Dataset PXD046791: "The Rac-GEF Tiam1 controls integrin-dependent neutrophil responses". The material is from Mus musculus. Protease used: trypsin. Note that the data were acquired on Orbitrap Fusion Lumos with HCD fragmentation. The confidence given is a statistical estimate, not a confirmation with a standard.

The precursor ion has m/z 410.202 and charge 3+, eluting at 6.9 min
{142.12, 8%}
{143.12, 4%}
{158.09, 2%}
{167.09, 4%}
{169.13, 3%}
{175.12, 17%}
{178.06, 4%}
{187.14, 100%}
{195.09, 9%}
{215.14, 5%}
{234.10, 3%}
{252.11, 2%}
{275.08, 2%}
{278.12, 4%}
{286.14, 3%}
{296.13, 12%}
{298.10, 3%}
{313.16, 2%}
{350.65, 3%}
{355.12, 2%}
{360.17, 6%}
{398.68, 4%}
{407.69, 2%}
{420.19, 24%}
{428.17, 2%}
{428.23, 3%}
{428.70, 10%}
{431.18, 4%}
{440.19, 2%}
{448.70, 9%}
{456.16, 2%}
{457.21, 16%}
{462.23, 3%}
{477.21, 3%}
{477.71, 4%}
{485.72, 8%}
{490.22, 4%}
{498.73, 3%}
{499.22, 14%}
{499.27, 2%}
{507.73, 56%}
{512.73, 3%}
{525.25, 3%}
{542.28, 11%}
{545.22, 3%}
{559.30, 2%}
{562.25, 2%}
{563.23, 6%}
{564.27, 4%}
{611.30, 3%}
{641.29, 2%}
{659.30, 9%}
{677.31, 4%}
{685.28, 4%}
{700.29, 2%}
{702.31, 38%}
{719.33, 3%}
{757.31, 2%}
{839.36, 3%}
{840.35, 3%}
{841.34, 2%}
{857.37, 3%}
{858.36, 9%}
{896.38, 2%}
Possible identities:
- TITGHC[Carbamidomethyl]NNRR, 99%
PTMs: carbamidomethylation on C6 | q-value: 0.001 | Measured neutral mass: 1227.584 Da | Stretches of unproven order: N7-R9
Assigned peaks:
{142.12, 8%} "n/a"
{143.12, 4%} "n/a"
{158.09, 2%} "y_1-NH3"
{167.09, 4%} "internal GH-CO"
{169.13, 3%} "n/a"
{175.12, 17%} "y_1"
{178.06, 4%} "n/a"
{187.14, 100%} "a_2"
{195.09, 9%} "internal GH"
{215.14, 5%} "b_2"
{234.10, 3%} "n/a"
{252.11, 2%} "n/a"
{275.08, 2%} "internal C[Carbamidomethyl]N"
{278.12, 4%} "internal TGH-H2O"
{286.14, 3%} "n/a"
{296.13, 12%} "internal TGH"
{298.10, 3%} "internal HC[Carbamidomethyl]"
{313.16, 2%} "n/a"
{350.65, 3%} "n/a"
{355.12, 2%} "internal GHC[Carbamidomethyl]"
{360.17, 6%} "y_5++"
{398.68, 4%} "n/a"
{407.69, 2%} "n/a"
{420.19, 24%} "y_6-NH3++"
{428.17, 2%} "n/a"
{428.23, 3%} "y_3-NH3"
{428.70, 10%} "y_6++"
{431.18, 4%} "n/a"
{440.19, 2%} "n/a"
{448.70, 9%} "y_7-NH3++"
{456.16, 2%} "internal TGHC[Carbamidomethyl]"
{457.21, 16%} "y_7++"
{462.23, 3%} "n/a"
{477.21, 3%} "n/a"
{477.71, 4%} "n/a"
{485.72, 8%} "n/a"
{490.22, 4%} "n/a"
{498.73, 3%} "y_8-H2O++"
{499.22, 14%} "y_8-NH3++"
{499.27, 2%} "n/a"
{507.73, 56%} "y_8++"
{512.73, 3%} "n/a"
{525.25, 3%} "n/a"
{542.28, 11%} "y_4-NH3"
{545.22, 3%} "internal C[Carbamidomethyl]NNR"
{559.30, 2%} "y_4"
{562.25, 2%} "n/a"
{563.23, 6%} "n/a"
{564.27, 4%} "y_9++"
{611.30, 3%} "n/a"
{641.29, 2%} "n/a"
{659.30, 9%} "n/a"
{677.31, 4%} "n/a"
{685.28, 4%} "n/a"
{700.29, 2%} "n/a"
{702.31, 38%} "y_5-NH3"
{719.33, 3%} "y_5"
{757.31, 2%} "n/a"
{839.36, 3%} "y_6-NH3"
{840.35, 3%} "n/a"
{841.34, 2%} "n/a"
{857.37, 3%} "n/a"
{858.36, 9%} "n/a"
{896.38, 2%} "y_7-NH3"